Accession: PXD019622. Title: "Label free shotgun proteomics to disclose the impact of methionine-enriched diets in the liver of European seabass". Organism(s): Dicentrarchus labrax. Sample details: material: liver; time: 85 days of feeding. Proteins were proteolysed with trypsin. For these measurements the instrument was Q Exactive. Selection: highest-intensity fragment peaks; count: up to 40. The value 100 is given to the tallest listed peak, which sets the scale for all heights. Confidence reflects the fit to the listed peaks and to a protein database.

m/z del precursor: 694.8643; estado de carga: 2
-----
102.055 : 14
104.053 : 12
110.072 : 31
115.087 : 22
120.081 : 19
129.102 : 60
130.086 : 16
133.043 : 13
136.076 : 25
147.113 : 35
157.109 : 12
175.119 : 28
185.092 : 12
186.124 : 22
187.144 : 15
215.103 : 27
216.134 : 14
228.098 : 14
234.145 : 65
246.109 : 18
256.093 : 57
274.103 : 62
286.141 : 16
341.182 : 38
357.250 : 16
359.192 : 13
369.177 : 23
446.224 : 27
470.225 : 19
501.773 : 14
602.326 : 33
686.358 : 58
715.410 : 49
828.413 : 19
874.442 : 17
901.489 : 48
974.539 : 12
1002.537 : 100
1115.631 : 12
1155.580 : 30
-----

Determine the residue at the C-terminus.
K = lysine.

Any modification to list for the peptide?
Yes. Modification entry: deamidation on N1.

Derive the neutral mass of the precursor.
1387.714 Da. Working: subtract the proton mass 1.00728 from the m/z, then multiply by 2.

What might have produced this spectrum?
N[Deamidated]GTITWLRPDSK
Match probability: 0.98

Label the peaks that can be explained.
y1-18	129.102
y1-17	130.086
y1	147.113
y2-18	216.134
y2	234.145
a3	246.109
b3-18	256.093
b3	274.103
b4-18	369.177
y4	446.224
b5-18	470.225
y8(2+)	501.773
y5	602.326
y6	715.410
y7	901.489
y8	1002.537
y9	1115.631
b10	1155.580

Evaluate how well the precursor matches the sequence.
Computed m/z 694.8621, giving +3.2 ppm error.